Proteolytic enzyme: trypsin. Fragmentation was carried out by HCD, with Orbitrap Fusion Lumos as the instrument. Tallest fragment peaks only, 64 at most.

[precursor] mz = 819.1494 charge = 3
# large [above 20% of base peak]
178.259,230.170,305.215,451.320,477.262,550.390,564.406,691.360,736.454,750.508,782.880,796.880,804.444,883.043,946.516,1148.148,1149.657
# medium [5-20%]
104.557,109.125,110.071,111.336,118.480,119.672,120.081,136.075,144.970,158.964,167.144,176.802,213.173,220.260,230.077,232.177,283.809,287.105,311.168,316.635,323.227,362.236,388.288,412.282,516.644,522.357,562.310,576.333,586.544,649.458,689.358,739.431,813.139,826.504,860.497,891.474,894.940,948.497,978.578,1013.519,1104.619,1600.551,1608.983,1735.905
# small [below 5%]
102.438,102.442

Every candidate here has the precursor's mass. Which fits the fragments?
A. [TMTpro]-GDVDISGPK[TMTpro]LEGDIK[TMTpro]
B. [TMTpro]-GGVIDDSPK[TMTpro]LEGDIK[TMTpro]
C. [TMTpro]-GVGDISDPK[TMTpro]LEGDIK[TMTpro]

Answer: A ([TMTpro]-GDVDISGPK[TMTpro]LEGDIK[TMTpro]). Matched ions (b and y): 16 for A, 9 for B and 9 for C.

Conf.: 99%
Interpreted peaks:
mz,ion
451.320,y1 +K[TMTpro]
564.406,y2 +I
736.454,y4 +GD
978.578,y6 +LE
826.504,y10++
883.043,y11++ +I
362.236,b1 +[TMTpro]-G
477.262,b2 +D
576.333,b3 +V
691.360,b4 +D
804.444,b5 +I
891.474,b6 +S
948.497,b7 +G
739.431,b9++ +PK[TMTpro]
860.497,b11++ +LE
946.516,b13++ +GD
813.139,precursor-H2O+++
305.215,cleaved tag